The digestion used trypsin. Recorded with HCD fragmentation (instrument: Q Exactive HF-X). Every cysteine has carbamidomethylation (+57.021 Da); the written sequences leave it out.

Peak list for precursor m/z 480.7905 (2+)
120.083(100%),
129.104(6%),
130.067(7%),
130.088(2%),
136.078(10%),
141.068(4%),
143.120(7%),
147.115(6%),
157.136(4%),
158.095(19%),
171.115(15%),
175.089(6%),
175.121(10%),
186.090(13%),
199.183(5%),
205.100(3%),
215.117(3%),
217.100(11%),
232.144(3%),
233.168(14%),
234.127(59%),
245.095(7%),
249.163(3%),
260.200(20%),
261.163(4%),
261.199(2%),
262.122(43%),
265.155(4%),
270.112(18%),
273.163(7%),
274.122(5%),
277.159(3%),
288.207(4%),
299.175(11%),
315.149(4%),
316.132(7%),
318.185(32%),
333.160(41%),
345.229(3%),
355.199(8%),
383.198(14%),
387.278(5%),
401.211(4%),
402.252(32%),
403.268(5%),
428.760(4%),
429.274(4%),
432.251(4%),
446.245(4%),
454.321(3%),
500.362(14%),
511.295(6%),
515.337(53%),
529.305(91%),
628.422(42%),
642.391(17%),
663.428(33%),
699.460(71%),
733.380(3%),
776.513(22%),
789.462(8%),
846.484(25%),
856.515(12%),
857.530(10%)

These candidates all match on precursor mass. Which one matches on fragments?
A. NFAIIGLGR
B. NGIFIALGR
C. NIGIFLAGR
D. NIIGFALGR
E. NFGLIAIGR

Candidate A: NFAIIGLGR.

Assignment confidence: 99%
What each peak is: 120.083 is immonium F; 143.120 is internal IG-CO; 158.095 is y1-NH3; 171.115 is internal IG; 175.121 is y1; 215.117 is y2-NH3; 232.144 is y2; 234.127 is a2; 245.095 is b2-NH3; 262.122 is b2; 315.149 is b3-H2O; 316.132 is b3-NH3; 333.160 is b3; 345.229 is y3; 402.252 is y4; 446.245 is b4; 515.337 is y5; 628.422 is y6; 699.460 is y7